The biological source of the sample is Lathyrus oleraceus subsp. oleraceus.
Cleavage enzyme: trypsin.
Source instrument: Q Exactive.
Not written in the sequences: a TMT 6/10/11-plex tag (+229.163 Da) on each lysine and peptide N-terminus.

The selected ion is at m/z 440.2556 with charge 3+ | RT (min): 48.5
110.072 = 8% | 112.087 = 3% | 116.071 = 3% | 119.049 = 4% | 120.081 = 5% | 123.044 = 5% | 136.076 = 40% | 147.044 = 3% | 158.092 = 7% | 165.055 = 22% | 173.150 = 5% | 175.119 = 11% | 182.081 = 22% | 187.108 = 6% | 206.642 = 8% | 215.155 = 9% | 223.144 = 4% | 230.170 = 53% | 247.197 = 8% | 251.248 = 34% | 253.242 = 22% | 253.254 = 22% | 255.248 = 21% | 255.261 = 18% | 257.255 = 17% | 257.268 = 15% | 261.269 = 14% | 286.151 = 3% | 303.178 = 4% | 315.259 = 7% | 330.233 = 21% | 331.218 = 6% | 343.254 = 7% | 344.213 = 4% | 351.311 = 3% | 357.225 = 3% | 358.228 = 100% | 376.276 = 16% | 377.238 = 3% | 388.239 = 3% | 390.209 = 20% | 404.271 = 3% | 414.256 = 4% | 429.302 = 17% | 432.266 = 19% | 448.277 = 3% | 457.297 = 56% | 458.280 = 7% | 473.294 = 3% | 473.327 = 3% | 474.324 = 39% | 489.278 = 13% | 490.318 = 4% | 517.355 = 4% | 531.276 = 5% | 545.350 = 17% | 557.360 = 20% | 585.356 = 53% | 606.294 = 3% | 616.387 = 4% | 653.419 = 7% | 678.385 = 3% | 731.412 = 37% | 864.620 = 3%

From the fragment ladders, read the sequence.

Converting the precursor at m/z 440.2556 (3+) to neutral mass gives 1317.745 Da.

y series | from C-terminus | start H2O + H+ (19.018):
y1 175.119: +156.101 = R
y ion 303.178: +128.059 = a gap (could be Q, or A + G, in either order)
y ion 390.209: +87.031 = S
y ion 489.278: +99.069 = V
From the final y ion to the full peptide (MH+): 829.47 = a gap that this step does not resolve

b series, reading in from the N-terminus, initial value a proton (1.007):
b1 331.218: +330.211 = T with the terminal +229.16
b2 432.266: +101.048 = T
b3 545.350: +113.084 = L/I
b4 616.387: +71.037 = A
b5 731.412: +115.025 = D

From b 731.412, y 489.278 and the neutral mass: 99.07 = V

So far the sequence reads TTLADVVS{128.059}R, with masses in place of the unread parts. L stands for leucine or isoleucine, which have the same mass.

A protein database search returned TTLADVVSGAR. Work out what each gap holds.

128.059 = GA (calculated 128.059)
The peptide's calculated mass is 1317.746 Da.

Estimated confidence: secure, 99%
Labelled peaks: 112.087 = imm(R-NH3), 158.092 = y1-NH3, 175.119 = y1, 230.170 = whole tag, 286.151 = y3-NH3, 303.178 = y3, 331.218 = b1, 390.209 = y4, 404.271 = a2, 414.256 = b2-H2O, 432.266 = b2, 489.278 = y5, 517.355 = a3, 545.350 = b3, 616.387 = b4, 731.412 = b5